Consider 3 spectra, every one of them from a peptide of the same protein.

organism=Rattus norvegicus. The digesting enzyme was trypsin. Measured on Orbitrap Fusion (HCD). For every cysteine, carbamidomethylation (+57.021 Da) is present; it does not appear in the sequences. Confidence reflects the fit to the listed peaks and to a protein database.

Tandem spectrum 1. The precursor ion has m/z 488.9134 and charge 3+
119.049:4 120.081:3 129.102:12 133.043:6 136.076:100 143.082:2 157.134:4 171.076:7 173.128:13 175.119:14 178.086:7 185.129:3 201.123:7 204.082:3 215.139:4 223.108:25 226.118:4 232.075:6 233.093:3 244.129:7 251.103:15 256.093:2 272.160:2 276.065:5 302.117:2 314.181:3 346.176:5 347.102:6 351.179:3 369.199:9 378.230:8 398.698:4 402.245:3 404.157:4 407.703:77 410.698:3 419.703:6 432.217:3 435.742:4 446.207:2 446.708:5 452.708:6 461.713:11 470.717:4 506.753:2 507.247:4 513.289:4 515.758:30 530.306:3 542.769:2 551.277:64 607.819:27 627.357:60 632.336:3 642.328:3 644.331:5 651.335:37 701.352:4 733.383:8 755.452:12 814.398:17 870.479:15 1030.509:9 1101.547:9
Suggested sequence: YSIACDKPQQVR (confidence 0.99)
Explained peaks:
C(cam) immonium 133.043
Y immonium 136.076
int(IA-CO) 157.134
int(SI-CO) 173.128
y1 175.119
int(IA) 185.129
int(SI) 201.123
int(AC-CO) 204.082
a2 223.108
int(PQ) 226.118
int(AC) 232.075
b2-H2O 233.093
int(DK) 244.129
b2 251.103
int(SIA) 272.160
int(CD) 276.065
y5 2+ 314.181
b3-H2O 346.176
int(ACD) 347.102
y6 2+ 378.230
y3 402.245
int(CDK) 404.157
y7 2+ 435.742
y8-H2O 2+ 506.753
y8-NH3 2+ 507.247
y8 2+ 515.758
y4 530.306
y9-NH3 2+ 542.769
y9 2+ 551.277
y10 2+ 607.819
y5 627.357
y11-H2O 2+ 642.328
y11 2+ 651.335
y6 755.452
y7 870.479
y8 1030.509
y9 1101.547

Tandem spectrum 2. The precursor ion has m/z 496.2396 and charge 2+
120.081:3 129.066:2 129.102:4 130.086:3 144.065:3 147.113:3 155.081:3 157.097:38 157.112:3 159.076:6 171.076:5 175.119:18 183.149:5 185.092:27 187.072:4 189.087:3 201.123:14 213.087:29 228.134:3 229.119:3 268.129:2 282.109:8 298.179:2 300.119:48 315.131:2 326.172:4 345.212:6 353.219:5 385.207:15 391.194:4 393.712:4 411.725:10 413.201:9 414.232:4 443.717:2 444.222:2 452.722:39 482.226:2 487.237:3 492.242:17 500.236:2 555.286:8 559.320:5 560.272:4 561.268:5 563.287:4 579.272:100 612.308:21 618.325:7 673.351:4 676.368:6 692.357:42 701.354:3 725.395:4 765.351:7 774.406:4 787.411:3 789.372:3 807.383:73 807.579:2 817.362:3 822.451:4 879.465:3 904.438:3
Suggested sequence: SPDISTTDR (confidence 0.99)
Explained peaks:
a2 157.097
int(ST-H2O) 171.076
y1 175.119
b2 185.092
int(ST) 189.087
int(IS) 201.123
int(PD) 213.087
int(DI) 229.119
b3-H2O 282.109
b3 300.119
int(PDI) 326.172
a4 385.207
y3 391.194
b4 413.201
y8-H2O 2+ 443.717
y8-H2O 2+ isotope 444.222
y8 2+ 452.722
b5-H2O 482.226
parent-H2O 2+ 487.237
y4 492.242
b5 500.236
y5 579.272
y6 692.357
y7-H2O 789.372
y7 807.383
b8 817.362
y8 904.438

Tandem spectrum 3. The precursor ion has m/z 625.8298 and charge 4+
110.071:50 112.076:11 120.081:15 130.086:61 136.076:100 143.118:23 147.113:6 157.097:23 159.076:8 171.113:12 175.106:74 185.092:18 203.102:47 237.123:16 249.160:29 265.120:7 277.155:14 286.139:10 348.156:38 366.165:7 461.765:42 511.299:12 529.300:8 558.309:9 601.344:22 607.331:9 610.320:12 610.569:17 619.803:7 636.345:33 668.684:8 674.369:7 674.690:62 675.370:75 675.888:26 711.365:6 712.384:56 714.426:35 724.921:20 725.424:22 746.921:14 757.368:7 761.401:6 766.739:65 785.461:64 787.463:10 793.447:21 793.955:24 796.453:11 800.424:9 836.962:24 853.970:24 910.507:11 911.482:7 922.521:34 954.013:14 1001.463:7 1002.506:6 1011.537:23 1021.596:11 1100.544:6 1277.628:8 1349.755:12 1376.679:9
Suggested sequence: TTYLN[+0.9840]SFSHVGTGIVHAINNVVR (confidence 0.95)
Explained peaks:
H immonium 110.071
F immonium 120.081
Y immonium 136.076
int(GI-CO) 143.118
int(VG) 157.097
int(GT) 159.076
int(GI) 171.113
a2 175.106
b2-H2O 185.092
b2 203.102
int(TY-CO) 237.123
int(YL-CO) 249.160
int(TY) 265.120
int(YL) 277.155
b3-H2O 348.156
b3 366.165
y8 2+ 461.765
y9 2+ 511.299
y15 3+ 529.300
y16 3+ 558.309
y5 601.344
y17 3+ 607.331
y18 3+ 636.345
y19 3+ 674.690
y20 3+ 712.384
y6 714.426
y14 2+ 724.921
y14 2+ isotope 725.424
y21 3+ 766.739
y7 785.461
y15 2+ 793.447
y15 2+ isotope 793.955
y22 3+ 800.424
y16 2+ 836.962
y17 2+ 910.507
y8 922.521
y18 2+ 954.013
y19-H2O 2+ 1002.506
y19 2+ 1011.537
y9 1021.596
y13 1349.755

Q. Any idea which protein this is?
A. Collagen alpha-2(VI) chain (Col6a2, A6JKC0).

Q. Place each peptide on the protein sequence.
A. SPDISTTDR (33-41), YSIACDKPQQVR (781-792), TTYLNSFSHVGTGIVHAINNVVR (916-938).

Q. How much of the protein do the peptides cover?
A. The coverage comes to 44 of 1027 residues, or 4%.